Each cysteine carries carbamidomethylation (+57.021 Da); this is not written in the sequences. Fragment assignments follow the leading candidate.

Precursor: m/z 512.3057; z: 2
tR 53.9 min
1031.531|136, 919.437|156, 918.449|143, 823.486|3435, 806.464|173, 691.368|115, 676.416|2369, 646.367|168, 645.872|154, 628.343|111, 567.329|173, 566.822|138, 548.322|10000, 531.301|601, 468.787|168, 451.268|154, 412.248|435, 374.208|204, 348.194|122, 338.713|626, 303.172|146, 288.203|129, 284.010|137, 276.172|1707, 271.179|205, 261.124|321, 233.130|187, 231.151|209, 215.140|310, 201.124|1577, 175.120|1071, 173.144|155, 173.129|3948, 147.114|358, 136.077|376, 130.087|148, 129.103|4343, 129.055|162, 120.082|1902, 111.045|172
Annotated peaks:
175.120  y1
288.203  y2
451.268  y3
548.322  y4
676.416  y5
338.713  y5^2
823.486  y6
412.248  y6^2
468.787  y7^2
201.124  b2
348.194  b3
271.179  y2-17
531.301  y4-17
806.464  y6-17
173.129  a2
233.130  int. PY-28
261.124  int. PY
276.172  int. FK
374.208  int. PYI
120.082  imm. F
136.077  imm. Y
Candidate: SLFKPYIR - 0.99
Chemical formula: C50H78N12O11 | Calculated mass: 1022.5913 Da | Cleavages seen: 7 of 7

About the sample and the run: The sample is from Homo sapiens. Fragmented by HCD.